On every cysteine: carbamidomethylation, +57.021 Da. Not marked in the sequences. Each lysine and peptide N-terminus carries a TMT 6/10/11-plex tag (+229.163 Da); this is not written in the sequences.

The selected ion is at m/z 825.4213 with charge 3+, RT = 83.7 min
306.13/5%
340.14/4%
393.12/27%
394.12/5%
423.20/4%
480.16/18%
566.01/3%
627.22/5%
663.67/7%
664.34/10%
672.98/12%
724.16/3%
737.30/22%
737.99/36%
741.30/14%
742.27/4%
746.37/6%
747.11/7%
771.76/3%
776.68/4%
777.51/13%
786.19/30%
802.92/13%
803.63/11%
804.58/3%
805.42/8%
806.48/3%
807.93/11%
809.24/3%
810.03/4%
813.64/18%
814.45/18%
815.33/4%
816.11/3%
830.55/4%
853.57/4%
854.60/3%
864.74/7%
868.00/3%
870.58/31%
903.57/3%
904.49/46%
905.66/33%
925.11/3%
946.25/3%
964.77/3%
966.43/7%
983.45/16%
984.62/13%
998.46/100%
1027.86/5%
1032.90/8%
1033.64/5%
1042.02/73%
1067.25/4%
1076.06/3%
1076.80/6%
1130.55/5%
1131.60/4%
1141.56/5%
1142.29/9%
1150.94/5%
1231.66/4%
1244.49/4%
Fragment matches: 306.13 [y2 +MR], 393.12 [y3 +S], 480.16 [y4 +S], 627.22 [y5 +F], 741.30 [y6 +N], 870.58 [y7 +E], 983.45 [y8 +L], 1130.55 [y9 +F], 1231.66 [y10 +T], 737.30 [y12++ +LE], 786.19 [y13++ +P], 805.42 [b5], 904.49 [b6 +V], 672.98 [b10++], 746.37 [b11++ +F], 802.92 [b12++ +L], 998.46 [b15++ +ENF], 1042.02 [b16++ +S], 966.43 [y8-NH3], 1076.06 [b17-H2O++], 1141.56 [b18-H2O++], 664.34 [b10-H2O++ or b10-NH3++], 394.12 [y3 isotope], 742.27 [y6 isotope], 806.48 [b5 isotope], 905.66 [b6 isotope], 1131.60 [y9 isotope]
Sequence: FLEGEVPLETFLENFSSMR [99%]
Mods: only the fixed ones
Molecular formula: C110[13C]4H173N24[15N]O34S
Matched intensity: 67%
Backbone bonds with an ion: 12 of 18
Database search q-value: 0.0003
Organism: Homo sapiens
Precursor neutral mass: 2473.242 Da
Residues the ladder does not order: F1-E5, L8-E9, M18-R19

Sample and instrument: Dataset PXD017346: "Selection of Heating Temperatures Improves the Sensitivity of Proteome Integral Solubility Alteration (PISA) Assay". This sample is of Homo sapiens origin. The sample: material: cell line lysate. Proteins were digested with trypsin. Instrument: Orbitrap Fusion; fragmentation: CID. Fragment m/z values are accurate only to about 0.5.